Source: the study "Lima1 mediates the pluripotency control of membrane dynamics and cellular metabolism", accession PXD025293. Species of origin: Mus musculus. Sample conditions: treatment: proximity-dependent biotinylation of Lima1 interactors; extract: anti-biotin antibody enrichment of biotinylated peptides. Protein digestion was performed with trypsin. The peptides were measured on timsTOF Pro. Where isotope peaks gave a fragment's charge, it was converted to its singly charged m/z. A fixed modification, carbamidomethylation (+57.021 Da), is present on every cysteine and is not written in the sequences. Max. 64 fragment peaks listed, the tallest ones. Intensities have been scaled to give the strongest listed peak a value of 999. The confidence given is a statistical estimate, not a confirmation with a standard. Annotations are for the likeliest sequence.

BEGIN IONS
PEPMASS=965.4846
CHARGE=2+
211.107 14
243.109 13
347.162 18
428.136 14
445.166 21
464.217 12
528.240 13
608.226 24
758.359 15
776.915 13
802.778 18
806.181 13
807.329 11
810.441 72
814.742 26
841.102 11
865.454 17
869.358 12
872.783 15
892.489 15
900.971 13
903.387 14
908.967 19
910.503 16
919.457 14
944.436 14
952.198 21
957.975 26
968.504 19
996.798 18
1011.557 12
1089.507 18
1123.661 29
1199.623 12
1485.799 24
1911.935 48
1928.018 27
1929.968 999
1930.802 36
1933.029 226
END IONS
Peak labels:
y7: 810.441
y10: 1123.661
y13: 1485.799
b4: 445.166
b5: 608.226
b7: 807.329
y8-17: 892.489
b4-17: 428.136
b8-17: 903.387
parent: 1929.968
Match: NSQDYQALTVHDNLAIK
Confidence: 90%
Modified residues: none | Chemical formula: C83H132N24O29 | Mass error: -2.4 ppm | Explained intensity: 62% | Bond coverage: 4 of 16 | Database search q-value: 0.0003 | Protein match: Non-SMC condensin I complex, subunit G (Ncapg, E9PWG6) | Protein positions: 815-831 | Taxon: Mus musculus